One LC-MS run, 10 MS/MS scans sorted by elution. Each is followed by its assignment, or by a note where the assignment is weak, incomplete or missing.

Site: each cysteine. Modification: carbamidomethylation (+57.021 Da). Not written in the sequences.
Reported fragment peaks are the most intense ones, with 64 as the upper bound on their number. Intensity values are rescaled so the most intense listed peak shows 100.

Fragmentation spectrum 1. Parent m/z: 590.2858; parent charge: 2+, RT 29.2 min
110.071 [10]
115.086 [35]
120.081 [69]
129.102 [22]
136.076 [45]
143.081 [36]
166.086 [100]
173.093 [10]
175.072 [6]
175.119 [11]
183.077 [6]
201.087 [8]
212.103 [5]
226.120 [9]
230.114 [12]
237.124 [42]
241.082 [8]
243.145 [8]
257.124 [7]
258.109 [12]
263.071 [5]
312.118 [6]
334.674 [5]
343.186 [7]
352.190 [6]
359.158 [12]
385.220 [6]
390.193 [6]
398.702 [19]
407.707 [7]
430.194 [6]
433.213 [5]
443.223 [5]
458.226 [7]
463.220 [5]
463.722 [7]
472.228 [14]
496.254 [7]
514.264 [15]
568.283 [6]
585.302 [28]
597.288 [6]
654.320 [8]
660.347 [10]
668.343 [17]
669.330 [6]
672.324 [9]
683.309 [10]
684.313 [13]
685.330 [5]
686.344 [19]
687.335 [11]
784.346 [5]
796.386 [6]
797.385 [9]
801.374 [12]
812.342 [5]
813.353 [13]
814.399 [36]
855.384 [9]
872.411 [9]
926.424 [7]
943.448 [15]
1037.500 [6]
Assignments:
166.086 y1 +F
237.124 y2 +A
1037.500 y9
143.081 b2 +AA
257.124 b3 +N
385.220 b4 +K
514.264 b5 +E
585.302 b6 +A
686.344 b7 +T
814.399 b8 +Q
407.707 b8(2+)
943.448 b9 +E
472.228 b9(2+)
496.254 b5-H2O
668.343 b7-H2O
669.330 b7-NH3
334.674 b7-H2O(2+)
796.386 b8-H2O
797.385 b8-NH3
398.702 b8-H2O(2+)
926.424 b9-NH3
463.220 b9-H2O(2+)
463.722 b9-NH3(2+)
115.086 a2
173.093 internal-AT
183.077 internal-EA-H2O
201.087 internal-EA
212.103 internal-TQ-H2O
230.114 internal-TQ
243.145 internal-NK
258.109 internal-QE
359.158 internal-TQE
430.194 internal-EATQ
443.223 internal-ANKE
120.081 immonium F
Top candidate: AANKEATQEAF
Certainty: very high

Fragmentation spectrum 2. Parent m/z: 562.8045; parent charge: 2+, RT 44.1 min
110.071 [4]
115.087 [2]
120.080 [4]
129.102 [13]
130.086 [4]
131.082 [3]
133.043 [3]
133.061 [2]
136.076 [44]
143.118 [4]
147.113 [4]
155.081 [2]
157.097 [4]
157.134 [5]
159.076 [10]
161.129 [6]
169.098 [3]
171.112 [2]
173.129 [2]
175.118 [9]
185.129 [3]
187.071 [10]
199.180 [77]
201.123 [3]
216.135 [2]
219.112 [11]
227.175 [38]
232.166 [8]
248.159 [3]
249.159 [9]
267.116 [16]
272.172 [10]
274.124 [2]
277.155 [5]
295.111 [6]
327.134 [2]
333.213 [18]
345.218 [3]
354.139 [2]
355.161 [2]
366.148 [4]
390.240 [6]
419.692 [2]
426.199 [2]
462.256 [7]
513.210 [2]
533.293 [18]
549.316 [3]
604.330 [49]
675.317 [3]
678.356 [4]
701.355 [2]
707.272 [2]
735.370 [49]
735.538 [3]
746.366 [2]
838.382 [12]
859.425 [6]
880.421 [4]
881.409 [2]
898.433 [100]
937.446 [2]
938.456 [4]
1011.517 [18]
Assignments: no assignments
Top candidate: unknown

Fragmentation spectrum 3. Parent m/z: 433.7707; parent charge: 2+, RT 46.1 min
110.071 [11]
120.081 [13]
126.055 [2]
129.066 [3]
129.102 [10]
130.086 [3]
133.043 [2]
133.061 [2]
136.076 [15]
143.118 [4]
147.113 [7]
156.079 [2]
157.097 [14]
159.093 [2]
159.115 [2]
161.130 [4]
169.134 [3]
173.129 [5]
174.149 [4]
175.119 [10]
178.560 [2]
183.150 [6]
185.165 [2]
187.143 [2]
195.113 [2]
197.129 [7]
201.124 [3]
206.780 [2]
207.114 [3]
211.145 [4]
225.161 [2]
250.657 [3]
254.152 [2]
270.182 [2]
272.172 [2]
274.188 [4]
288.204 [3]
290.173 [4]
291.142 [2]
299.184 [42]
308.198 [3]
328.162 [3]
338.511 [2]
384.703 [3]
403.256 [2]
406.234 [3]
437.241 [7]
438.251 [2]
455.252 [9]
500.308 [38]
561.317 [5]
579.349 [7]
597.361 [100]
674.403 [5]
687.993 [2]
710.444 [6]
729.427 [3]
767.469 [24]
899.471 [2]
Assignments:
147.113 y1 +K
290.173 y2 +E[Methyl]
403.256 y3 +L
500.308 y4 +P
250.657 y4(2+)
597.361 y5 +P
299.184 y5(2+)
710.444 y6 +L
767.469 y7 +G
157.097 b2 +VG
270.182 b3 +L
130.086 y1-NH3
579.349 y5-H2O
129.102 a2
183.150 internal-LP-CO
195.113 internal-PP
211.145 internal-LP
308.198 internal-LPP
Top candidate: VGLPPLE[Methyl]K
Certainty: high

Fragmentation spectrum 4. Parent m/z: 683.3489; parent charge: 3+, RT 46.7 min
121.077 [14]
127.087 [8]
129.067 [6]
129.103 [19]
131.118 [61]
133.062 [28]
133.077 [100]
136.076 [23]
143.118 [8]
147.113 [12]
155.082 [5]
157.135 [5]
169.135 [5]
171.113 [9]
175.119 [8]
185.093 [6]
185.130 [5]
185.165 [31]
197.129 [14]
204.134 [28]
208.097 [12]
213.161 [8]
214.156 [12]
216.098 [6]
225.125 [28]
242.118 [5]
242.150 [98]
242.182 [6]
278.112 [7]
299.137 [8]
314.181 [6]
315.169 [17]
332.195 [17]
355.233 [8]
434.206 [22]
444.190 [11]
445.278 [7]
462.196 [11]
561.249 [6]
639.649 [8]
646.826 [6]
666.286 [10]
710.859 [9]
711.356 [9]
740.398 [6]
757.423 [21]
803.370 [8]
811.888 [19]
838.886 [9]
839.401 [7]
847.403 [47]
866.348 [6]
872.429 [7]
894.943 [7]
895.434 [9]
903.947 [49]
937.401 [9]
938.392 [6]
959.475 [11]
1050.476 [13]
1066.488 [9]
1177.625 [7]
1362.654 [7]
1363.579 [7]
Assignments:
147.113 y1 +K
204.134 y2 +G
332.195 y3 +Q
445.278 y4 +L
757.423 y7 +PTN
1177.625 y10 +YK[Methyl]D
710.859 y12(2+) +EN
811.888 y14(2+) +SD
847.403 y15(2+) +A
903.947 y16(2+) +I
242.150 b2 +LQ
355.233 b3 +I
129.103 y1-H2O
314.181 y3-H2O
315.169 y3-NH3
740.398 y7-NH3
803.370 y14-NH3(2+)
838.886 y15-NH3(2+)
894.943 y16-H2O(2+)
895.434 y16-NH3(2+)
959.475 y17-NH3(2+)
225.125 b2-NH3
214.156 a2
157.135 internal-IA-CO
185.130 internal-IA
216.098 internal-TN
278.112 internal-NY
136.076 immonium Y
711.356 y12(2+)+i
Top candidate: LQIASDENYK[Methyl]DPTNLQGK
Certainty: low
Other possibilities: LQIASDENYKD[Methyl]PTNLQGK (very low)
The fragments leave the site open.

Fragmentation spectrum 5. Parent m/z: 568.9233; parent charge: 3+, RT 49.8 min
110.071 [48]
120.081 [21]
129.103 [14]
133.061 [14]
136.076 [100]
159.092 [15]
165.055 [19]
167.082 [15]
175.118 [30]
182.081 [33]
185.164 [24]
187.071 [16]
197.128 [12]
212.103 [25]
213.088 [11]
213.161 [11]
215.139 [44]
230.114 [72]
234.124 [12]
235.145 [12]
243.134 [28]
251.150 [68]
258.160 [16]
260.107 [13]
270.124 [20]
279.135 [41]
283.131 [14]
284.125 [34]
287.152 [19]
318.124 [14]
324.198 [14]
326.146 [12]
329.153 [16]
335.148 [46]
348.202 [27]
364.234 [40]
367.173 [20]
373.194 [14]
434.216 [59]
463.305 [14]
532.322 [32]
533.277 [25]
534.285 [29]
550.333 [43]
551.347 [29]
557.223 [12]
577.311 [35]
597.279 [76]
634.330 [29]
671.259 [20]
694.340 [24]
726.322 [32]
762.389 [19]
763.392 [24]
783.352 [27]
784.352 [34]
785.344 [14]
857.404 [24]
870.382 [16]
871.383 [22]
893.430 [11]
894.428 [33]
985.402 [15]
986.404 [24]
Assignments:
133.061 y1 +N
230.114 y2 +P
367.173 y3 +H
577.311 y5 +PI
212.103 y2-H2O
213.088 y2-NH3
557.223 b4-H2O
671.259 b5-H2O
287.152 a2
110.071 immonium H
159.092 immonium W
Top candidate: QWMENPNNNPIHPN
Certainty: high

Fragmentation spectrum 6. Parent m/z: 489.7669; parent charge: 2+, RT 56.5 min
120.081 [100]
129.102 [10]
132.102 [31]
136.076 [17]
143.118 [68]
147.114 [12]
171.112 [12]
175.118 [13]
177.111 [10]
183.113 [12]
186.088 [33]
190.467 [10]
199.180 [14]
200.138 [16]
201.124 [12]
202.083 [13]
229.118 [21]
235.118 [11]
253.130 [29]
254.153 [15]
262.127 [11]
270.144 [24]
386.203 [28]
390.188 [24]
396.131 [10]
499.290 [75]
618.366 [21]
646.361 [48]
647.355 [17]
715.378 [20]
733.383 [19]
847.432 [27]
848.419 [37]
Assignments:
132.102 y1 +L
386.203 b3 +K[Methyl]NE
499.290 b4 +L
646.361 b5 +F
733.383 b6 +S
847.432 b7 +N
229.118 y2-NH3
715.378 b6-H2O
618.366 a5
202.083 internal-SN
120.081 immonium F
Top candidate: K[Methyl]NELFSNL
Certainty: moderate
Other possibilities: KNE[Methyl]LFSNL (very low)
The fragments leave the site open.

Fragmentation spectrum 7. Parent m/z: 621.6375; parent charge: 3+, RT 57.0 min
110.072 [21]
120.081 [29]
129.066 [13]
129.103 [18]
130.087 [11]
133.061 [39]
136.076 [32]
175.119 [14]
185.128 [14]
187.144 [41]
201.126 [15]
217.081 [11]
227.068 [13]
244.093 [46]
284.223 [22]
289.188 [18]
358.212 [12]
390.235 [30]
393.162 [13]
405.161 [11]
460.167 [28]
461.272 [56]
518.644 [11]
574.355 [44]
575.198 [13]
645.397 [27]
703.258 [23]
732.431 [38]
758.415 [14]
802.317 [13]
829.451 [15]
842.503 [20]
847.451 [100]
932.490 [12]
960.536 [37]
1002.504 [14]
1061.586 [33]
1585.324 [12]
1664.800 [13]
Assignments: no assignments
Top candidate: unknown

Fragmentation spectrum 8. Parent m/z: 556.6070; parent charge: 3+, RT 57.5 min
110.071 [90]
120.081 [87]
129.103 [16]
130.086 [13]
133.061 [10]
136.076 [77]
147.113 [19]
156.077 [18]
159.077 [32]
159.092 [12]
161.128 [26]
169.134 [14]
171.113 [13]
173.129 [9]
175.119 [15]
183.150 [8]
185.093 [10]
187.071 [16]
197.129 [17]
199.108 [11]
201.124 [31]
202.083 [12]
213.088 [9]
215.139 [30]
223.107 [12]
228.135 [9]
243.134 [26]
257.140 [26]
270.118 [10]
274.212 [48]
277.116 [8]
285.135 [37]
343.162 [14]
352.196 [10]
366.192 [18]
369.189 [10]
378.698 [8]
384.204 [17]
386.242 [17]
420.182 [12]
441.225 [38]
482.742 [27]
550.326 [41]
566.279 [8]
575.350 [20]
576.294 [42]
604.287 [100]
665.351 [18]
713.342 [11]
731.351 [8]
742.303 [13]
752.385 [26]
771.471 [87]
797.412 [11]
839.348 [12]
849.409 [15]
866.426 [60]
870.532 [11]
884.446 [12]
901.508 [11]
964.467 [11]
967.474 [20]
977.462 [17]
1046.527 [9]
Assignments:
147.113 y1 +K
550.326 y4 +FE[Methyl]L
665.351 y5 +D
752.385 y6 +S
866.426 y7 +N
967.474 y8 +T
285.135 b2 +HF
384.204 b3 +V
441.225 b4 +G
604.287 b5 +Y
129.103 y1-H2O
130.086 y1-NH3
366.192 b3-H2O
257.140 a2
576.294 a5
171.113 internal-PT-CO
199.108 internal-PT
202.083 internal-NS
110.071 immonium H
120.081 immonium F
136.076 immonium Y
Top candidate: HFVGYPTNSDFE[Methyl]LK
Certainty: low

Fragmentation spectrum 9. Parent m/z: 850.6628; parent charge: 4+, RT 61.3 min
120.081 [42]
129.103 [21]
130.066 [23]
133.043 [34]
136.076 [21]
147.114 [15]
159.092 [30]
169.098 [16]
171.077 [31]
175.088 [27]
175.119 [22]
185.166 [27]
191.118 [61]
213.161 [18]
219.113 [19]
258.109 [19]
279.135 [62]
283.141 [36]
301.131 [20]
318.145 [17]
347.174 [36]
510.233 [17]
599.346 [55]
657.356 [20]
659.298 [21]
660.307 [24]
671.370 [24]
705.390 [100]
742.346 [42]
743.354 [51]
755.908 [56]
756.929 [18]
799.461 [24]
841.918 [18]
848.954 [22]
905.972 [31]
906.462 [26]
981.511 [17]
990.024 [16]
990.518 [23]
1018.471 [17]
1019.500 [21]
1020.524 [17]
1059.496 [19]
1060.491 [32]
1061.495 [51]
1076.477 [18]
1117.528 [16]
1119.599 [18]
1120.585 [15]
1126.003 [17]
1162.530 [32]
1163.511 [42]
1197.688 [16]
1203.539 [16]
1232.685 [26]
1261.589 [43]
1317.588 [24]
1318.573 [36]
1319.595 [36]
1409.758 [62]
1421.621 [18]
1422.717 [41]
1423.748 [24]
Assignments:
147.114 y1 +K
657.356 y7
799.461 y8 +K[Methyl]
1197.688 y12
599.346 y12(2+)
1409.758 y14 +PD
705.390 y14(2+)
755.908 y15(2+) +T
848.954 y16(2+) +W
905.972 y17(2+) +N
990.024 y19(2+) +PA
219.113 b2 +AF
347.174 b3 +Q
510.233 b4 +Y
1162.530 b10
1261.589 b11 +V
1421.621 b12 +C
129.103 y1-H2O
981.511 y19-NH3(2+)
191.118 a2
169.098 internal-PA
283.141 internal-PAN
301.131 internal-NW
120.081 immonium F
133.043 immonium C(cam)
136.076 immonium Y
159.092 immonium W
990.518 y19(2+)+i
Top candidate: AFQYVETHGEVCPANWTPDSPTIK[Methyl]PSPAASK
Certainty: very low

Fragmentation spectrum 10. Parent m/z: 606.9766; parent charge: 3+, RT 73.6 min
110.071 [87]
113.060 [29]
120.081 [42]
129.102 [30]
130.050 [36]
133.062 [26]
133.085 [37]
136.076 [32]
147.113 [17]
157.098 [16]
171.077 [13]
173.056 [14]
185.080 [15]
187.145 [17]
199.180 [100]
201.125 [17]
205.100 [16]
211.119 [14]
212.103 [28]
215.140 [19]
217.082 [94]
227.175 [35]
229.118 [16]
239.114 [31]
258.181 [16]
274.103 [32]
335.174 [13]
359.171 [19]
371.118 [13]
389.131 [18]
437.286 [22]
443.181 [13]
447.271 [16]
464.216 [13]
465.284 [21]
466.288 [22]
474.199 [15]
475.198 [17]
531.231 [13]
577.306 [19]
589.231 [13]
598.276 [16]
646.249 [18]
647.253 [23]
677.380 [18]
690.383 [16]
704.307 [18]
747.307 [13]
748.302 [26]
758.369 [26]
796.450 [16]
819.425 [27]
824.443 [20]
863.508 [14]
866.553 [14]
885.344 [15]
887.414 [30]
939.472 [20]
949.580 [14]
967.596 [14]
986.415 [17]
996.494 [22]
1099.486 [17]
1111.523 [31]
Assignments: no assignments
Top candidate: no reliable match

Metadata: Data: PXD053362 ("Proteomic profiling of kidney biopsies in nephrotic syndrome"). The sample comes from Homo sapiens. FFPE biopsy sections laser-microdissected (glomeruli, tubulointerstitium); SDS lysis with ultrasonication, S-Trap trypsin digestion, Oligo R3 desalting; nanoLC on CSH C18 column with UltiMate 3000 coupled to Orbitrap Exploris 480, label-free DDA, MaxQuant. Enzyme used for proteolysis: trypsin. Mass spectrometer: Orbitrap Exploris 480. Fragmentation method: HCD.